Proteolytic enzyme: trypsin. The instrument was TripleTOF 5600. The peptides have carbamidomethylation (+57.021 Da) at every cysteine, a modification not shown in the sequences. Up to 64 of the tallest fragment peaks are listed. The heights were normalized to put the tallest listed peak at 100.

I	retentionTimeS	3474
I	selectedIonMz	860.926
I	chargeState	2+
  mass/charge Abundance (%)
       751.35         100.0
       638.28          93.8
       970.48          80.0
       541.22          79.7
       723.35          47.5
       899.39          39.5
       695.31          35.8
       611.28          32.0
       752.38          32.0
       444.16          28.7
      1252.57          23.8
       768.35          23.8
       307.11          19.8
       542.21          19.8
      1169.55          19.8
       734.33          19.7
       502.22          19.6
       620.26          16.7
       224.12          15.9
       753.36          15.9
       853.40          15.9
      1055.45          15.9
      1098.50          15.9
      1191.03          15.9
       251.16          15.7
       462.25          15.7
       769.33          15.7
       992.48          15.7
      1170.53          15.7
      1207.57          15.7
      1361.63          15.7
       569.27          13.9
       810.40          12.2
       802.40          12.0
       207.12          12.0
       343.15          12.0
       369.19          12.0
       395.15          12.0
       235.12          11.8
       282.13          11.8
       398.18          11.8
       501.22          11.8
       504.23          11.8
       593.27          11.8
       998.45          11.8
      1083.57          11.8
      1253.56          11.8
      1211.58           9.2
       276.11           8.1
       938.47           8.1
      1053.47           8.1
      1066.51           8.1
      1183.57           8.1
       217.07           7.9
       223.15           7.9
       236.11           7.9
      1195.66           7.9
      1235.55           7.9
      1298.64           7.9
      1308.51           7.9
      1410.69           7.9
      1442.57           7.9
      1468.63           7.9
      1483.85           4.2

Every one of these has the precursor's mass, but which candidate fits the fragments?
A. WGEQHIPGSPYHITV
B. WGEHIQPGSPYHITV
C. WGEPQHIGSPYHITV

WGEQHIPGSPYHITV, choice A. Looking at matched b and y ions, we get 9 for A, 6 for B and 4 for C.

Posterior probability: 0.99
Fragment annotation: 970.48 (y9) | 1083.57 (y10) | 501.22 (b4) | 638.28 (b5) | 751.35 (b6) | 992.48 (b9) | 1252.57 (b11) | 695.31 (b12(2+)) | 802.40 (b14(2+)) | 620.26 (b5-18) | 734.33 (b6-17) | 1235.55 (b11-17)